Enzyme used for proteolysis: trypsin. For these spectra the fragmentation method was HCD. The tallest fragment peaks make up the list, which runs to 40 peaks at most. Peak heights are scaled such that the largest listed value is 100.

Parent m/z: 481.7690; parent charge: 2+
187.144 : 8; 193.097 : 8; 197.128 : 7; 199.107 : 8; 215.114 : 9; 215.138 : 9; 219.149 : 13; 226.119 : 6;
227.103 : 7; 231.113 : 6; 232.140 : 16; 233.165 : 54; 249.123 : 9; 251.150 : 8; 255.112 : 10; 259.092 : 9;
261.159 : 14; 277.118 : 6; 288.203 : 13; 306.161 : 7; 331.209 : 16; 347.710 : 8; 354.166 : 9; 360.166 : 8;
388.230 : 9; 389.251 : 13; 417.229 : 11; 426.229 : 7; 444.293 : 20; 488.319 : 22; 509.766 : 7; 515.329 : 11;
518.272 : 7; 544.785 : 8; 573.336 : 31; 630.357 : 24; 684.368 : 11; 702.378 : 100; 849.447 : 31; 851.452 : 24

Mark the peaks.
232.140 = y2 +GR, 331.209 = y3 +V, 444.293 = y4 +I, 573.336 = y5 +E, 702.378 = y6 +E, 849.447 = y7 +F, 261.159 = b2 +LF, 215.114 = y2-NH3, 684.368 = y6-H2O, 233.165 = a2, 249.123 = internal-FE-CO, 259.092 = internal-EE, 277.118 = internal-FE

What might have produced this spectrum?
LFEEIVGR (99%)

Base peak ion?
m/z 702.378 is assigned as y6, that is, the last 6 residues (EEIVGR), charge 1+.

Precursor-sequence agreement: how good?
That is an error of +0.2 ppm, since the calculated m/z is 481.7689.

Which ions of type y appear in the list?
y2, y3, y4, y5, y6 and y7.